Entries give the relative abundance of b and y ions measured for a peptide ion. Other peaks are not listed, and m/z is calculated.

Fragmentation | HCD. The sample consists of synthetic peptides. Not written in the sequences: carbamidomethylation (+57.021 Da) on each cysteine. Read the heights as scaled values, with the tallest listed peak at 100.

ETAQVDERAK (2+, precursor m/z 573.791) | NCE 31
[147.113,27] "y1"
[231.098,16] "b2"
[302.135,11] "b3"
[374.251,16] "y3"
[423.227,29] "y7++"
[430.193,17] "b4"
[458.746,56] "y8++"
[503.294,55] "y4"
[509.270,43] "y9++"
[618.321,97] "y5"
[717.389,100] "y6"
[845.448,52] "y7"
[916.485,44] "y8"

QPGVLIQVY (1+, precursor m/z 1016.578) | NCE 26
[182.081,8] "y1"
[226.119,3] "b2"
[281.150,3] "y2"
[382.208,17] "b4"
[409.208,28] "y3"
[495.293,44] "b5"
[522.292,17] "y4"
[608.377,100] "b6"
[635.376,11] "y5"
[736.435,56] "b7"
[791.466,11] "y7"
[835.504,89] "b8"
[888.519,19] "y8"

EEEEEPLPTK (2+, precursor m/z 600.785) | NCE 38
[147.113,13] "y1"
[248.160,15] "y2"
[259.092,24] "b2"
[278.179,2] "y5++"
[345.213,100] "y3"
[388.135,4] "b3"
[458.297,7] "y4"
[555.350,26] "y5"
[684.393,3] "y6"
[813.435,5] "y7"
[942.478,5] "y8"

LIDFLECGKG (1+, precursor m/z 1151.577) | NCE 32
[204.134,12] "y2"
[227.175,20] "b2"
[261.156,21] "y3"
[342.202,80] "b3"
[421.186,100] "y4"
[489.271,68] "b4"
[550.229,60] "y5"
[602.355,17] "b5"
[663.313,27] "y6"
[731.397,13] "b6"
[810.381,48] "y7"
[891.428,8] "b7"
[925.408,27] "y8"
[1076.544,5] "b9"

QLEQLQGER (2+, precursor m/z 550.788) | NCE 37
[175.119,43] "y1"
[242.150,21] "b2"
[301.666,1] "y5++"
[304.162,6] "y2"
[361.183,71] "y3"
[371.193,21] "b3"
[489.242,69] "y4"
[602.326,70] "y5"
[730.384,55] "y6"
[859.427,100] "y7"
[972.511,14] "y8"

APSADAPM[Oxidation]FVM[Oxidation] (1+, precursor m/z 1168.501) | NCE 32
[166.053,8] "y1"
[169.097,3] "b2"
[256.129,6] "b3"
[265.122,7] "y2"
[327.166,2] "b4"
[412.190,15] "y3"
[442.193,18] "b5"
[513.230,23] "b6"
[559.225,4] "y4"
[610.283,4] "b7"
[656.278,100] "y5"
[727.315,9] "y6"
[757.319,8] "b8"
[904.387,11] "b9"
[1003.455,9] "b10"
[1097.464,2] "y10"

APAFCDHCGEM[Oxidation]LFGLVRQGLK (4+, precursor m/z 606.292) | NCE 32
[147.113,23] "y1"
[169.097,57] "b2"
[240.134,10] "b3"
[260.197,2] "y2"
[317.218,3] "y3"
[407.269,3] "y7++"
[435.780,11] "y8++"
[445.277,2] "y4"
[509.314,17] "y9++"
[541.950,7] "y14+++"
[565.856,5] "y10++"
[573.211,2] "b10++"
[587.636,9] "y15+++"
[601.378,9] "y5"
[625.978,3] "y16+++"
[639.374,11] "y11++"
[646.728,9] "b11++"
[679.322,24] "y17+++"
[728.345,59] "y18+++"
[732.406,19] "y13++"
[752.024,100] "y19+++"
[784.375,29] "y20+++"
[812.421,20] "y14++"
[870.552,47] "y8"
[880.950,10] "y15++"
[938.464,3] "y16++"
[1017.620,20] "y9"
[1130.704,2] "y10"

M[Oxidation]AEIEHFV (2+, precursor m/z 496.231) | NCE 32
[118.086,19] "y1"
[219.080,85] "b2"
[265.155,83] "y2"
[322.674,5] "y5++"
[348.122,61] "b3"
[364.158,26] "b6++"
[402.214,100] "y3"
[461.206,12] "b4"
[531.256,60] "y4"
[590.249,67] "b5"
[644.340,49] "y5"
[727.308,36] "b6"
[773.383,63] "y6"
[844.420,33] "y7"

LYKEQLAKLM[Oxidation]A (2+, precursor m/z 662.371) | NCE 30
[237.090,30] "y2"
[277.155,15] "b2"
[350.174,22] "y3"
[405.250,9] "b3"
[478.269,27] "y4"
[487.787,3] "b8++"
[524.297,100] "y9++"
[534.292,28] "b4"
[544.329,7] "b9++"
[549.307,31] "y5"
[605.829,31] "y10++"
[617.847,14] "b10++"
[775.435,13] "b6"
[790.449,20] "y7"
[846.472,12] "b7"
[919.492,39] "y8"
[974.567,7] "b8"
[1047.587,20] "y9"
[1087.651,9] "b9"

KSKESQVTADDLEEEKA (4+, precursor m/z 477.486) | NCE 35
[216.134,5] "b2"
[218.150,47] "y2"
[344.229,3] "b3"
[344.685,2] "b6++"
[347.193,23] "y3"
[359.685,2] "y6++"
[394.219,7] "b7++"
[444.743,15] "b8++"
[473.272,3] "b4"
[476.235,36] "y4"
[480.261,14] "b9++"
[537.775,38] "b10++"
[560.304,3] "b5"
[595.288,100] "b11++"
[605.278,53] "y5"
[651.830,5] "b12++"
[688.362,9] "b6"
[718.362,3] "y6"
[787.431,22] "b7"
[888.479,3] "b8"
[1189.570,3] "b11"

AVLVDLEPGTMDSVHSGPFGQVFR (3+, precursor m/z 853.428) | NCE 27
[171.113,14] "b2"
[175.119,3] "y1"
[284.197,23] "b3"
[322.187,1] "y2"
[383.265,4] "b4"
[498.292,4] "b5"
[606.336,2] "y5"
[611.376,2] "b6"
[716.852,2] "y13++"
[740.419,2] "b7"
[782.372,2] "y14++"
[832.896,2] "y15++"
[850.457,3] "y7"
[861.407,5] "y16++"
[907.478,8] "y8"
[909.933,100] "y17++"
[974.455,12] "y18++"
[994.510,10] "y9"
[1030.997,9] "y19++"
[1088.510,26] "y20++"
[1131.569,10] "y10"
[1138.044,13] "y21++"
[1194.586,4] "y22++"
[1230.638,1] "y11"
[1317.670,4] "y12"
[1432.697,2] "y13"
[1818.859,2] "y17"

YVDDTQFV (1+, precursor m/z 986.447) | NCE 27
[118.086,24] "y1"
[263.139,71] "b2"
[265.155,18] "y2"
[378.166,42] "b3"
[393.213,20] "y3"
[493.193,79] "b4"
[494.261,8] "y4"
[594.241,100] "b5"
[722.299,88] "b6"
[869.368,66] "b7"

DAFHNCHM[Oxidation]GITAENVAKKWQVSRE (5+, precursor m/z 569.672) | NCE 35
[148.060,51] "y1"
[187.071,15] "b2"
[304.162,4] "y2"
[334.140,4] "b3"
[377.880,9] "y9+++"
[391.194,28] "y3"
[402.704,2] "y6++"
[410.903,6] "y10+++"
[434.178,5] "b11+++"
[441.669,15] "b7++"
[448.918,6] "y11+++"
[466.751,37] "y7++"
[471.199,9] "b4"
[490.262,38] "y4"
[491.932,3] "y12+++"
[515.187,14] "b8++"
[530.799,38] "y8++"
[543.698,33] "b9++"
[549.293,6] "y14+++"
[566.317,100] "y9++"
[585.242,6] "b5"
[600.240,24] "b10++"
[605.995,4] "y16+++"
[615.851,27] "y10++"
[618.321,36] "y5"
[650.763,15] "b11++"
[655.007,4] "y17+++"
[672.873,28] "y11++"
[686.282,18] "b12++"
[737.394,10] "y12++"
[745.272,6] "b6"
[750.803,20] "b13++"
[772.913,11] "y13++"
[804.400,57] "y6"
[807.825,10] "b14++"
[823.436,19] "y14++"
[882.331,4] "b7"
[908.489,3] "y16++"
[932.495,21] "y7"
[1060.590,4] "y8"
[1131.627,3] "y9"

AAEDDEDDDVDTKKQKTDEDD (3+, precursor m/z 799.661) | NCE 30
[134.045,8] "y1"
[143.081,100] "b2"
[249.072,6] "y2"
[272.124,17] "b3"
[387.151,7] "b4"
[502.178,5] "b5"
[594.189,7] "y5"
[604.294,12] "y10++"
[661.807,8] "y11++"
[711.341,14] "y12++"
[722.284,9] "y6"
[768.855,30] "y13++"
[826.368,26] "y14++"
[883.882,43] "y15++"
[948.403,21] "y16++"
[978.437,14] "y8"
[1005.917,31] "y17++"
[1063.430,45] "y18++"
[1127.951,29] "y19++"
[1207.580,13] "y10"
[1322.607,7] "y11"